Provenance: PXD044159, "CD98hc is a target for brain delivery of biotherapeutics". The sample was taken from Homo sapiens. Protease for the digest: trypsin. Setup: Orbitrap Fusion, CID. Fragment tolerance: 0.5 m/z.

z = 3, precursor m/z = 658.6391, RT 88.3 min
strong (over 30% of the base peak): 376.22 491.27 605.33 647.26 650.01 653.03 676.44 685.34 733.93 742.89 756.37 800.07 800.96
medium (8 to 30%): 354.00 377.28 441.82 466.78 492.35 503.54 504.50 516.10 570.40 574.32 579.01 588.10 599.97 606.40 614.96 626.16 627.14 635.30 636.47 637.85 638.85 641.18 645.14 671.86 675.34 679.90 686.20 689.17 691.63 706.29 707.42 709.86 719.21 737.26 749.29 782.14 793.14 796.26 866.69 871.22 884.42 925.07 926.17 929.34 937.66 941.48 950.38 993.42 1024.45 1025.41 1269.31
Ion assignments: y1 +K[+229.1629] at 376.22, y2 +D at 491.27, y3 +N at 605.33, y4 +T at 706.29, y6 +DE at 950.38, b8 at 1024.45, b9++ +D at 570.40, b11++ +ET at 685.34, b13++ +ND at 800.07, b11-H2O++ at 676.44, y1 isotope at 377.28, y2 isotope at 492.35, y3 isotope at 606.40
Proposed peptide: SFDYHQFVDETNDK[+229.1629]
Confidence: 99%
Formula: C85[13C]4H125N20[15N]O30
Mass error: -2.6 ppm
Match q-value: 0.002
From protein: Apolipoprotein B-100 (APOB, P04114)
Residues: 2429-2442
Protein's organism: Homo sapiens
Neutral mass: 1972.895 Da
Order not shown by the fragments: S1-V8